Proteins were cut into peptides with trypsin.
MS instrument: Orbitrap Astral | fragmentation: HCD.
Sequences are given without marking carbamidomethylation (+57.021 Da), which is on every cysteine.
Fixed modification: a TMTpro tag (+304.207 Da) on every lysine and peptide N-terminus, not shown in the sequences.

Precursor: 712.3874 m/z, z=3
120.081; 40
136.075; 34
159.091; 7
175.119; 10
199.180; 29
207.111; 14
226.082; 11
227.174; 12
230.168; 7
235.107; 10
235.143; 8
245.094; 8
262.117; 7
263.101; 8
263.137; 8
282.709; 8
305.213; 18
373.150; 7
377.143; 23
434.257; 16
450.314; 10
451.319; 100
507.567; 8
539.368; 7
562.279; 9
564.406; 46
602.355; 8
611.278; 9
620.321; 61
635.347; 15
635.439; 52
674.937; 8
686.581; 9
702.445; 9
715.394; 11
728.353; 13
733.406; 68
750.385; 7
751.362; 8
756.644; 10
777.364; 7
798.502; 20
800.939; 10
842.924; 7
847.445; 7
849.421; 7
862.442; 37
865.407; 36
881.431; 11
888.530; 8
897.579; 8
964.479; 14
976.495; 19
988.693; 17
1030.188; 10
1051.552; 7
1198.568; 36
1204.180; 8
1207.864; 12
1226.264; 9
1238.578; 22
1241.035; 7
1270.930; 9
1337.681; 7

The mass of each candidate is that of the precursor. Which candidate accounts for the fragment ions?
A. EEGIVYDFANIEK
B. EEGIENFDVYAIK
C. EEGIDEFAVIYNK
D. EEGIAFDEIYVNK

B: EEGIENFDVYAIK. Counting the matched b and y ions gives 4 for A, 13 for B, 4 for C and 4 for D.

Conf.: 99%
Interpreted peaks: 120.081 Imm-F, 136.075 Imm-Y, 207.111 internal-YA-CO, 235.107 internal-YA, 235.143 internal-VY-CO, 262.117 internal-NF, 263.101 internal-FD, 263.137 internal-VY, 282.709 y2^2+, 305.213 tag ion, 377.143 internal-NFD, 434.257 b1, 451.319 y1, 564.406 y2, 620.321 b3, 635.439 y3, 715.394 b4-H2O, 733.406 b4, 798.502 y4, 862.442 b5, 897.579 y5, 976.495 b6, 1238.578 b8, 1337.681 b9